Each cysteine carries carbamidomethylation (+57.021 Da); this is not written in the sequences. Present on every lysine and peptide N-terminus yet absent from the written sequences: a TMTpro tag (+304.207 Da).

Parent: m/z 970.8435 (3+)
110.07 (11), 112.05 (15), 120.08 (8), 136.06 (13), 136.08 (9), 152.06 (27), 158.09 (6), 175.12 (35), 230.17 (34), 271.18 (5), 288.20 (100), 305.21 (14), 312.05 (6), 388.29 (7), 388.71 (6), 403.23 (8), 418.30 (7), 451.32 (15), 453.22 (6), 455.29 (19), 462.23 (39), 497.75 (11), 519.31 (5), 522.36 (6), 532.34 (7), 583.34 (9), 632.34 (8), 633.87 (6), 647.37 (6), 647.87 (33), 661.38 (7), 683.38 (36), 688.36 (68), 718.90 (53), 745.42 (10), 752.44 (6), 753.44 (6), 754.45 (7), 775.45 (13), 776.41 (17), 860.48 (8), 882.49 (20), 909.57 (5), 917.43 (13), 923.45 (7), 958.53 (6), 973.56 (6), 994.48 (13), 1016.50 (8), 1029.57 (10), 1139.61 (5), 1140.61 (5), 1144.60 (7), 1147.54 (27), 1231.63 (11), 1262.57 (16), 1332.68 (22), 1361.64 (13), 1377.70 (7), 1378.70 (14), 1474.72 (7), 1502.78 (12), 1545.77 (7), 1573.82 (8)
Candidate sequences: {"GKDQQEAALVDMVNDGVEDLR": 0.99}
Modifications: only the fixed ones
Calculated mass: 2909.5050 Da
Matched intensity: 54%
Cleavages seen: 15 of 20
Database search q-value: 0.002
From protein: Glutathione S-transferase P (GSTP1, P09211)
Cleavage: one end was not made by the enzyme
Residues whose order the peaks leave open: G1-D3, N14-D15, G16-E18
Labelled peaks: y1-NH3 (158.09), y1 (175.12), y2-NH3 (271.18), y2 (288.20), intact tag (305.21), y3 (403.23), b3(2+) (455.29), b4(2+) (519.31), b5(2+) (583.34), b6(2+) (647.87), b7(2+) (683.38), y6 (688.36), b8(2+) (718.90), b9(2+) (775.45), b11(2+) (882.49), b3 (909.57), y8 (917.43), y9 (1016.50), y10 (1147.54), y11 (1262.57), y12 (1361.64), y13 (1474.72), y14 (1545.77)

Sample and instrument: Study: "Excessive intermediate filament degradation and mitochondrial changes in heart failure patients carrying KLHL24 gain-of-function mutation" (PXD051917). Sample from Homo sapiens. Protease for the digest: trypsin. Fragmentation: HCD; instrument: Orbitrap Exploris 480.